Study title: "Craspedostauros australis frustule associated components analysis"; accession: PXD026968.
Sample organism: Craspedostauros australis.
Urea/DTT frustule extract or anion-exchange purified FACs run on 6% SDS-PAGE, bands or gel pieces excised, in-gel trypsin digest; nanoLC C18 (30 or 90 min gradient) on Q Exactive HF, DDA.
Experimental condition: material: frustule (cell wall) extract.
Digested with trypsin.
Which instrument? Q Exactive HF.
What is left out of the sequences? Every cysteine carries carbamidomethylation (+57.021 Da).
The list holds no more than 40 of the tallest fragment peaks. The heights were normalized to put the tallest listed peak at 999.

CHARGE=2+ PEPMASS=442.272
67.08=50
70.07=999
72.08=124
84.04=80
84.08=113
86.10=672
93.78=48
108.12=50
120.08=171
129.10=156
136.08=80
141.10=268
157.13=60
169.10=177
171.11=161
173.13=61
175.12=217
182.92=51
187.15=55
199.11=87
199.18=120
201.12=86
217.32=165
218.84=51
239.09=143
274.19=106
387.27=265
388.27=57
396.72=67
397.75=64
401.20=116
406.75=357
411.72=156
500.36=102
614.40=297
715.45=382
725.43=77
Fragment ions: Imm-P 70.07, Imm-V 72.08, Imm-L/I 86.10, a2 141.10, b2 169.10, internal PT-CO 171.11, y1 175.12, internal PT 199.11, y2 274.19, y3 387.27, y7-H2O²⁺ 397.75, y7²⁺ 406.75, y4 500.36, y5 614.40, y6 715.45
Possible identities:
1) APTNILVR [0.99]
Monoisotopic mass: 882.5287 Da | Backbone bonds with an ion: 7 of 7 | Protein: Translocon Sec61/SecY plug domain-containing protein (CAUS1442_LOCUS2512, A0A7R9WQJ4) | Location: 311-318 | Taxon: Craspedostauros australis